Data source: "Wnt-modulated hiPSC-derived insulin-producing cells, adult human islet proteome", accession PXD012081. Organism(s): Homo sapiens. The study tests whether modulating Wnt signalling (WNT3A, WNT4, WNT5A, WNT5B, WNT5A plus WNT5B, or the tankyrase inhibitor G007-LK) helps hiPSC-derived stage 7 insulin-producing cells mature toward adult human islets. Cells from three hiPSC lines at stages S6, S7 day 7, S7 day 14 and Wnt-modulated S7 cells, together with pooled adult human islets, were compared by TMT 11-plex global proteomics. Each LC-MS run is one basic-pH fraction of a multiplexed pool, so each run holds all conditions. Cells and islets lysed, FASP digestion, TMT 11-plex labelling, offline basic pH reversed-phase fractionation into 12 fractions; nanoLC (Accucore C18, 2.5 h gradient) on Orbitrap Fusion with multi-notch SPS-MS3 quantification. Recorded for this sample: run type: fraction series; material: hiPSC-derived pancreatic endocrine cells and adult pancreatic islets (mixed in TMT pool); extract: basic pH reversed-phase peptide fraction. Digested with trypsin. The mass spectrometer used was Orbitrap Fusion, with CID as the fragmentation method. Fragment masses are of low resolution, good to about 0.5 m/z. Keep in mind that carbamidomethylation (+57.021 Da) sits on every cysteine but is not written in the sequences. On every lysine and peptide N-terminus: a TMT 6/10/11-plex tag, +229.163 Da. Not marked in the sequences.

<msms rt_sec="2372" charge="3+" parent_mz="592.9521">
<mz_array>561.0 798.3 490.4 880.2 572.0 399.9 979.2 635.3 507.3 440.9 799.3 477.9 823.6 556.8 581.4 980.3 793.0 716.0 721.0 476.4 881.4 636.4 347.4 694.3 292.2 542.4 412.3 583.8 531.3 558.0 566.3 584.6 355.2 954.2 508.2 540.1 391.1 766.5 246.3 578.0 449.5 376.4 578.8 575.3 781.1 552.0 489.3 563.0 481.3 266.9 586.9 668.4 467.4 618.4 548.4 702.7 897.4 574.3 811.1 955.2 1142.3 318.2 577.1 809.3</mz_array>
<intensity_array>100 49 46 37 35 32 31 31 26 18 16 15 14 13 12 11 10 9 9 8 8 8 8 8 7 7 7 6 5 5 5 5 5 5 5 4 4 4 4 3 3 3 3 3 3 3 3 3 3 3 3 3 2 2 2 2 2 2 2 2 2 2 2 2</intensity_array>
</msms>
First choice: AETYEGVYQCTAR, 99%
Modifications: only the fixed ones | Formula: C73[13C]4H118N19[15N]O26S | Monoisotopic mass: 1775.8351 Da | Precursor error: -0.4 ppm | Bond coverage: 9 of 12 | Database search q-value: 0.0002 | Stretches of unproven order: A1-T3, A12-R13
Fragment matches: 246.3: y2; 399.9: y6(2+); 440.9: b6(2+); 477.9: y8(2+); 490.4: b7(2+); 507.3: y4; 508.2: y4 isotope; 531.3: b3; 542.4: y9(2+); 572.0: b8(2+); 635.3: y5; 636.4: y5 isotope; 694.3: b4; 716.0: b10(2+); 766.5: b11(2+); 793.0: b12-H2O(2+); 798.3: y6; 799.3: y6 isotope; 823.6: b5; 880.2: b6; 881.4: b6 isotope; 897.4: y7